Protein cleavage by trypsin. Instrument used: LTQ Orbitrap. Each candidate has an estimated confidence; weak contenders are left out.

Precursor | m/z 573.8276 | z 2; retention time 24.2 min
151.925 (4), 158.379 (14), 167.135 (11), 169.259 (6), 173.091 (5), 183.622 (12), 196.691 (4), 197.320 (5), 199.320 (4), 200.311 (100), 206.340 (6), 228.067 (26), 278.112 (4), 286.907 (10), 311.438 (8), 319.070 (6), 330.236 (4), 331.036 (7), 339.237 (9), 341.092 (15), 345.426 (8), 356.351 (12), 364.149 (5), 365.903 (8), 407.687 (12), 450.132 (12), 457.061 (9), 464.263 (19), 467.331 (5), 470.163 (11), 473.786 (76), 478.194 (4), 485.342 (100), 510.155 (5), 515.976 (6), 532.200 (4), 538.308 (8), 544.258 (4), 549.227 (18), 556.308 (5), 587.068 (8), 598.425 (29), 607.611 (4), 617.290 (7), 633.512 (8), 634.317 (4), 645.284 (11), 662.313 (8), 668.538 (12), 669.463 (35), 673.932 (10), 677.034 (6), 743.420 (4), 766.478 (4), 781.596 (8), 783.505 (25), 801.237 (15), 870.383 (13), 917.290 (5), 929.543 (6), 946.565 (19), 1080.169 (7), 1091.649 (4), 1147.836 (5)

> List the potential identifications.
AEYNAIPLKK
Certainty: 99%

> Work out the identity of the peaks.
a2 (173.091); int. YN (278.112); int. PLK (339.237); b3 (364.149); y4-H2O (467.331); y8++ (473.786); b4 (478.194); y4 (485.342); b5-NH3 (532.200); y9++ (538.308); b5 (549.227); y5 (598.425); a6 (634.317); b6-NH3 (645.284); b6 (662.313); y6 (669.463); y7-NH3 (766.478); y7 (783.505); y8-NH3 (929.543); y8 (946.565)

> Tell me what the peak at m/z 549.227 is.
Identity of m/z 549.227: b5 - the first 5 residues (AEYNA), charge 1+.

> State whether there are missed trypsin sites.
The chain stayed uncut after K9, which makes 1.

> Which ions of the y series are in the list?
y4, y5, y6, y7, y8 and y9.